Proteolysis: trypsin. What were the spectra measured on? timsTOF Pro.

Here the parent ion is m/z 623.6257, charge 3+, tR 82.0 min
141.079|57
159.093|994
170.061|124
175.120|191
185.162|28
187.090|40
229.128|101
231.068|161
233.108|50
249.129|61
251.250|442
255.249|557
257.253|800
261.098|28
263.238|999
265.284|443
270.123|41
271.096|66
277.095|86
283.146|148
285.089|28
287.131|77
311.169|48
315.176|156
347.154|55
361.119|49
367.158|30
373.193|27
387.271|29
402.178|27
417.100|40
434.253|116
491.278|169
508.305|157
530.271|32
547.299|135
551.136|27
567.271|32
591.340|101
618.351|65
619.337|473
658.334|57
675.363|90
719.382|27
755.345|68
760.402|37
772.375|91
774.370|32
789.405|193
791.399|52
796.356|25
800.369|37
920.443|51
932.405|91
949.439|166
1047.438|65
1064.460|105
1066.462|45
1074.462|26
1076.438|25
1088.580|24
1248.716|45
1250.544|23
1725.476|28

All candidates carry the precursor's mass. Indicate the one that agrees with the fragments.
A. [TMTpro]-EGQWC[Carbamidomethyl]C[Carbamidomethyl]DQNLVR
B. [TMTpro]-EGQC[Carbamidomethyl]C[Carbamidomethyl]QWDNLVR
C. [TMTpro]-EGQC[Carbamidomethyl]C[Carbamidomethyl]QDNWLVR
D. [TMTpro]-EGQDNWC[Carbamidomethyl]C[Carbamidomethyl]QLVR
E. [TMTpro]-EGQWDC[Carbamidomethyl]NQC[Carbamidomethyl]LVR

It's E: [TMTpro]-EGQWDC[Carbamidomethyl]NQC[Carbamidomethyl]LVR. Totals of matched b and y ions: 7 for A, 6 for B, 6 for C, 7 for D and 12 for E.

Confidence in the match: 99%
Assigned peaks:
Imm-W	159.093
y1	175.120
int(C[Carbamidomethyl]LV)	373.193
y3	387.271
int(QC[Carbamidomethyl]L)	402.178
b1	434.253
b2	491.278
y4-17	530.271
y4	547.299
a3	591.340
b3	619.337
y5-17	658.334
y5	675.363
y6-17	772.375
y6	789.405
b5	920.443
y7-17	932.405
y7	949.439
y8-17	1047.438
y8	1064.460
y9	1250.544